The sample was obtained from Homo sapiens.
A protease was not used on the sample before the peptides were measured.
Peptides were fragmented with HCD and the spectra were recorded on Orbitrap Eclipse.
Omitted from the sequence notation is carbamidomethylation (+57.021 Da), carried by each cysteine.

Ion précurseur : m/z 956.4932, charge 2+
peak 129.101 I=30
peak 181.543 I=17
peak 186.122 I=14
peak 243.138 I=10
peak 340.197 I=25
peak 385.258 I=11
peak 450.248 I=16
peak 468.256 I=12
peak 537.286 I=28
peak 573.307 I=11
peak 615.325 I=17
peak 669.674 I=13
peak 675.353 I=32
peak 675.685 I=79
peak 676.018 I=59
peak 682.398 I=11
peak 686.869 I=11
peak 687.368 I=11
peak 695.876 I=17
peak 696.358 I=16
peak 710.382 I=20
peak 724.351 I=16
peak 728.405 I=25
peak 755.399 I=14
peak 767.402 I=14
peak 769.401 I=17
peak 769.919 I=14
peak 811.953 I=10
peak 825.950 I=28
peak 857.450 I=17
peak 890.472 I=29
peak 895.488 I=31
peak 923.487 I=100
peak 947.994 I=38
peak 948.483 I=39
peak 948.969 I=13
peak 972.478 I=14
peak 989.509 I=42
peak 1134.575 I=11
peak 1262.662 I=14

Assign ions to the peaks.
y9 = 989.509 | b4 = 385.258 | b6 = 573.307 | b7 = 710.382 | b8 = 767.402 | b10 = 923.487 | b13 = 1134.575 | b14 = 1262.662 | b15++ = 695.876 | b16++ = 769.401 | b17++ = 825.950 | b18++ = 890.472 | y9-NH3 = 972.478 | b15-H2O++ = 686.869 | b15-NH3++ = 687.368 | p-NH3++ = 947.994 | int. GK = 186.122 | int. PGGK = 340.197 | int. PGGKQ = 468.256 | int. PGGKQF = 615.325

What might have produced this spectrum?
KAGKGMHGGVPGGKQFIEN (99%)

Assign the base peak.
The peak at m/z 923.487 is the ion b10, which here means the first 10 residues (KAGKGMHGGV), charge 1+.